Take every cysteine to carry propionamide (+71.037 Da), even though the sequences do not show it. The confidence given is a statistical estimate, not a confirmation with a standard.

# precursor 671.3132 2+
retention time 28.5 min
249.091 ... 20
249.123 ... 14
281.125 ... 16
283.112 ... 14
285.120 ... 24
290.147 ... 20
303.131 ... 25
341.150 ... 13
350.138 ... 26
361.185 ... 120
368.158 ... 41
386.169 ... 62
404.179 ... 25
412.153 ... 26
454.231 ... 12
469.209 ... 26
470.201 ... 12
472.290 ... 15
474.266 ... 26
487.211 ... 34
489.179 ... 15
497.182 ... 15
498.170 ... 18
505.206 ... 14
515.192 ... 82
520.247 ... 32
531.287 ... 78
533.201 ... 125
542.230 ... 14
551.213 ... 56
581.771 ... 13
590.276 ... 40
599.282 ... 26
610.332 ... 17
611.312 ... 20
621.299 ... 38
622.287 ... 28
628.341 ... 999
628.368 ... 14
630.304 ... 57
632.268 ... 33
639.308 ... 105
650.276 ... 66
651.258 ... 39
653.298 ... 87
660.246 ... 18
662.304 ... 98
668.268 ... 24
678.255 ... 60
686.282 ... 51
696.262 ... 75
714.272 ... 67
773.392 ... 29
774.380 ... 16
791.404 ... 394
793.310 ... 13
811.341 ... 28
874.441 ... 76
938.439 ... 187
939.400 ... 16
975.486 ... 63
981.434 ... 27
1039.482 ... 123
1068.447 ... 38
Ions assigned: 290.147 (y2 +DR), 361.185 (y3 +A), 474.266 (y4 +I), 531.287 (y5 +G), 628.341 (y6 +P), 791.404 (y7 +Y), 938.439 (y8 +M[Oxidation]), 1039.482 (y9 +T), 520.247 (y9^2+), 599.282 (y11^2+ +GT), 303.131 (b4), 404.179 (b5 +T), 551.213 (b6 +M[Oxidation]), 714.272 (b7 +Y), 981.434 (b10 +PGI), 610.332 (y6-18), 611.312 (y6-17), 773.392 (y7-18), 774.380 (y7-17), 874.441 (y8-64), 975.486 (y9-64), 590.276 (y11-18^2+), 285.120 (b4-18), 386.169 (b5-18), 487.211 (b6-64), 533.201 (b6-18), 650.276 (b7-64), 696.262 (b7-18), 793.310 (b8-18), 686.282 (a7), 639.308 (precursor-64^2+), 662.304 (precursor-18^2+), 249.091 (int(TM[Oxidation])), 350.138 (int(TTM[Oxidation])), 412.153 (int(TM[Oxidation]Y)), 454.231 (int(PGIAD))
Top candidate: SGGTTM[Oxidation]YPGIADR (99%)
Mass error: +6.5 ppm; Explained intensity: 80%; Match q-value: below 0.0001; Measured neutral mass: 1340.612 Da; Cleavage: one end was not made by the enzyme

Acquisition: The biological source of the sample is Homo sapiens. Sample conditions: material: cerebral cortex; clinical group: chronic traumatic encephalopathy; extract: sarkosyl-insoluble fraction. Digest: trypsin. Recorded on timsTOF Pro.